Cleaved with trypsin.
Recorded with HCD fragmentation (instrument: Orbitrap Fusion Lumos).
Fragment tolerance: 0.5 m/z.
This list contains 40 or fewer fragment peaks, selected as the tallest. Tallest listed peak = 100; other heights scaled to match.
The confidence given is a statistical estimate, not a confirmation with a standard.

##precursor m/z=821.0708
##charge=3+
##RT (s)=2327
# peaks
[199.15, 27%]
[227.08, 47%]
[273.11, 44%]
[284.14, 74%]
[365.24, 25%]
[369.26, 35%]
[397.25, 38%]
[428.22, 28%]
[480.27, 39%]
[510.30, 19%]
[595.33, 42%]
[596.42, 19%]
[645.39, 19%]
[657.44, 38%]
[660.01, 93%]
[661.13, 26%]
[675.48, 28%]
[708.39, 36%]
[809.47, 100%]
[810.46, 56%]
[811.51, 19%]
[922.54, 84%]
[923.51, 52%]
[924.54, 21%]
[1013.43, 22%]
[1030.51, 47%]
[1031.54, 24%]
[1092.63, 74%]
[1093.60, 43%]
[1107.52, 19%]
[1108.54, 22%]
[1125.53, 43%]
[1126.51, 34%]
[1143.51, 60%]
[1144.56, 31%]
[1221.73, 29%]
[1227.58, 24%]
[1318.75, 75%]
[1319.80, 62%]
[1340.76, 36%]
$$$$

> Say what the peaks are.
* 365.24 = y(3)
* 480.27 = y(4)
* 595.33 = y(5)
* 708.39 = y(6)
* 809.47 = y(7)
* 922.54 = y(8)
* 1092.63 = y(10)
* 1221.73 = y(11)
* 1318.75 = y(12)
* 660.01 = y(12)^2
* 675.48 = b(6)
* 1030.51 = b(9)
* 1143.51 = b(10)
* 227.08 = b(2)-NH3
* 428.22 = b(4)-H2O
* 1013.43 = b(9)-NH3
* 1125.53 = b(10)-H2O
* 596.42 = y(5) iso1
* 810.46 = y(7) iso1
* 923.51 = y(8) iso1
* 1031.54 = b(9) iso1
* 1093.60 = y(10) iso1
* 1126.51 = b(10)-H2O iso1
* 1144.56 = b(10) iso1
* 1319.80 = y(12) iso1

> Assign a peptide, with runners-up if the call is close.
ENDSKTPEELPEGLITIDDFAK
Est. probability: 0.99

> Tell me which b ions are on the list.
b6, b9 and b10.

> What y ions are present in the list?
y3, y4, y5, y6, y7, y8, y10, y11 and y12.

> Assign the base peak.
The peak at m/z 809.47 belongs to y(7), i.e. the last 7 residues (TIDDFAK), charge 1+.

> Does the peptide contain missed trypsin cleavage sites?
No cut occurred after K5, so the count is 1.